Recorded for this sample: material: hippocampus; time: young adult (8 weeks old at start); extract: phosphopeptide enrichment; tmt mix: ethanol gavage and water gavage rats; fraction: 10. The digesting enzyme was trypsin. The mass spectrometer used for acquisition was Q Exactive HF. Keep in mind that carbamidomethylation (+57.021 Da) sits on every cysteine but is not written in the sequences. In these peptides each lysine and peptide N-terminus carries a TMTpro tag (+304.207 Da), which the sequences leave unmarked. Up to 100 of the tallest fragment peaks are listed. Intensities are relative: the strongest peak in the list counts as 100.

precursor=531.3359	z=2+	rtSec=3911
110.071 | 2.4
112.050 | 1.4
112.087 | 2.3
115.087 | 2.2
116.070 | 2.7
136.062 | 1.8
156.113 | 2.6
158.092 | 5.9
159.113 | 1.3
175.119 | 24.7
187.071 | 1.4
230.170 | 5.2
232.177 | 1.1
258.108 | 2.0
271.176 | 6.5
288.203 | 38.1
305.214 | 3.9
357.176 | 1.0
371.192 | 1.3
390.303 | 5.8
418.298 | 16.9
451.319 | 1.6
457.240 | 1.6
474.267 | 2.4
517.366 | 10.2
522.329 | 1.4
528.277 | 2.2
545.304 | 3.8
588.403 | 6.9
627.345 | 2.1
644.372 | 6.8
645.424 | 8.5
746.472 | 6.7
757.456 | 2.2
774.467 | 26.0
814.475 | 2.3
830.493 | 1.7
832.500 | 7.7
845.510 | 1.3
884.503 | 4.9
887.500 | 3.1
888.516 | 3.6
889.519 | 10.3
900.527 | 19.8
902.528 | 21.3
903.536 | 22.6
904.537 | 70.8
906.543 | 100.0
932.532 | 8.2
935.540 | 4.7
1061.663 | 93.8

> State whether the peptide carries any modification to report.
None.

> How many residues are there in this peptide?
It has 7 residues.

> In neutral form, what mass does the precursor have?
Take the m/z, subtract 1.00728, multiply what remains by 2, and you get 1060.657 Da.

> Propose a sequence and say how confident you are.
LVAGELR (confidence 99%)

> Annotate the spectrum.
prec 1061.663, y2 288.203, b5 774.467, y1 175.119, b1 418.298, b2 517.366, b4 645.424, b3 588.403, y6 644.372, a5 746.472, y2-NH3 271.176, y1-NH3 158.092, a1 390.303, cleaved tag 305.214, y5 545.304, y4 474.267, imm. R-NH3 112.087, y5-NH3 528.277, y6-NH3 627.345, int(AGE) 258.108, y4-NH3 457.240, prec-H2O 2+ 522.329, int(AGEL) 371.192, int(VAGE) 357.176

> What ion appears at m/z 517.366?
m/z 517.366 is assigned as b2, that is, the first 2 residues (LV), charge 1+.

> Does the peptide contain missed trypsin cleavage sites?
None were missed.

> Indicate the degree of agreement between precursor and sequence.
Compared with the calculated m/z (531.3355), the error amounts to +0.7 ppm.

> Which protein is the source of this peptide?
Immunoglobulin superfamily member 8 (Igsf8, A0A8I6ANQ3), residues 286 to 292.